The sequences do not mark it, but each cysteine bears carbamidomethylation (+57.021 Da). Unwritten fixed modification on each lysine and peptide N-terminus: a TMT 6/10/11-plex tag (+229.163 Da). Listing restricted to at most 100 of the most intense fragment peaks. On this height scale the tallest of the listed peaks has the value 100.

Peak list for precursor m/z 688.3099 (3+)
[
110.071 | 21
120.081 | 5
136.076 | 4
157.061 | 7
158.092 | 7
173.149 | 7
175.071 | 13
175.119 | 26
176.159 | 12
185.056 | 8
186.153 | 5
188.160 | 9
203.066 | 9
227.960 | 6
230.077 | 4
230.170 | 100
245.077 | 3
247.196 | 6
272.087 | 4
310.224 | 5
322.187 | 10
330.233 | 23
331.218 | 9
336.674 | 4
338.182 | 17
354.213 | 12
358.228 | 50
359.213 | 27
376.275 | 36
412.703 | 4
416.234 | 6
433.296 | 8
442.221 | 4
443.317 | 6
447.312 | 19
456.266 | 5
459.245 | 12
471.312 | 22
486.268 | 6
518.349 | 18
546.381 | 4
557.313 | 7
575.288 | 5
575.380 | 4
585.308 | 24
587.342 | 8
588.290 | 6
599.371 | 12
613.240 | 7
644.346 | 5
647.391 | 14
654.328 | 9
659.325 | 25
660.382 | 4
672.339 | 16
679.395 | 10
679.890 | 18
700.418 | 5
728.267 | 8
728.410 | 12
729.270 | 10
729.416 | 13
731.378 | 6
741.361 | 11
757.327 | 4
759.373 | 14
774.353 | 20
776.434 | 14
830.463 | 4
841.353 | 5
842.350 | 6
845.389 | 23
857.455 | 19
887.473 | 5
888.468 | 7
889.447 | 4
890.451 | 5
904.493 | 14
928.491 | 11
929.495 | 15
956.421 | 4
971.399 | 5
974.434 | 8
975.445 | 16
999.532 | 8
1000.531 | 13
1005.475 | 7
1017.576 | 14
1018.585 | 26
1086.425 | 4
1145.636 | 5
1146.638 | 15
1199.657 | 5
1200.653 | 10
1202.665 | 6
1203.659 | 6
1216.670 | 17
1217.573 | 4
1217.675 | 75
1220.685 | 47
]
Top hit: EPESSTDNEADAEHFR [99%]
Monoisotopic mass: 2061.9078 Da
Error: +0.0 ppm
Matched intensity: 33%
Backbone bonds with an ion: 14 of 15
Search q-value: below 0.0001
Protein match: Nucleosome assembly protein NAP-1 (Nap1, Q24150)
Position in protein: 115-130
Organism: Drosophila melanogaster
Measured neutral mass: 2061.908 Da
Stretches of unproven order: T6-D7
Marked peaks:
* 175.12 = y1
* 322.19 = y2
* 459.25 = y3
* 588.29 = y4
* 659.33 = y5
* 774.35 = y6
* 845.39 = y7
* 974.43 = y8
* 359.21 = b1
* 456.27 = b2
* 585.31 = b3
* 672.34 = b4
* 759.37 = b5
* 975.45 = b7
* 158.09 = y1-NH3
* 442.22 = y3-NH3
* 757.33 = y6-NH3
* 956.42 = y8-H2O
* 654.33 = b4-H2O
* 741.36 = b5-H2O
* 331.22 = a1
* 557.31 = a3
* 644.35 = a4
* 731.38 = a5
* 110.07 = immonium H
* 120.08 = immonium F
* 230.17 = intact tag

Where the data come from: The specimen is from Drosophila melanogaster. The study asks how the Cul4-DDB1 substrate receptor BRWD3 controls H3K4 methylation in Drosophila. Anti-HA immunoprecipitates from embryos expressing BRWD3-HA and from Oregon-R control embryos (three biological replicates each) were TMT-labelled, pooled and analysed together to find BRWD3 interactors. Recorded for this sample: material: embryos; time: 18-24 h after egg laying; extract: anti-HA immunoprecipitation; mixed conditions: BRWD3-HA IP and Oregon-R control IP, 3 replicates each. Enzyme: trypsin. The instrument was Orbitrap Fusion, and the fragmentation method was HCD.